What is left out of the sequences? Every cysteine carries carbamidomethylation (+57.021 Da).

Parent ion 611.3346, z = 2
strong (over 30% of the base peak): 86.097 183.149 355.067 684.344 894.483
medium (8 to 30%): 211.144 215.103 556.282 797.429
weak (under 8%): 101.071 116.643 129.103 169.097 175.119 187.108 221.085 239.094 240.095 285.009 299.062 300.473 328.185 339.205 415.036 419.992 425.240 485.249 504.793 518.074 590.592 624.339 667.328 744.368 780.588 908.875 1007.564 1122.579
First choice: VDLPLQAYFR
ID confidence: 99%
Not ruled out: nothing close
PTMs: none; Formula: C58H88N14O15; Theoretical neutral mass: 1220.6554 Da; Mass error: -0.6 ppm; From protein: FeS cluster assembly protein SufB (sufB, A0A060HPK8); Position in protein: 195-204; Organism: Nitrososphaera viennensis; Measured neutral mass: 1220.655 Da; Residues whose order the peaks leave open: Y8-F9
Annotation:
86.097  imm L/I
101.071  imm Q
175.119  y1
183.149  LP-CO internal
187.108  a2
211.144  LP internal
215.103  b2
328.185  b3
339.205  PLQ internal
425.240  b4
485.249  y3
556.282  y4
667.328  y5-NH3
684.344  y5
797.429  y6
894.483  y7
1007.564  y8
1122.579  y9

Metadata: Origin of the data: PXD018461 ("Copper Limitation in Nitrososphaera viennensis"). The sample was obtained from Nitrososphaera viennensis EN76. Conditions of this sample: strain: EN76; material: cells; treatment: copper limitation (TETA chelator); time: 13 days; extract: TRIzol protein extract. Proteins were digested with trypsin. Measured on Q Exactive Plus. The software merged each recognised isotope cluster into one peak at charge 1.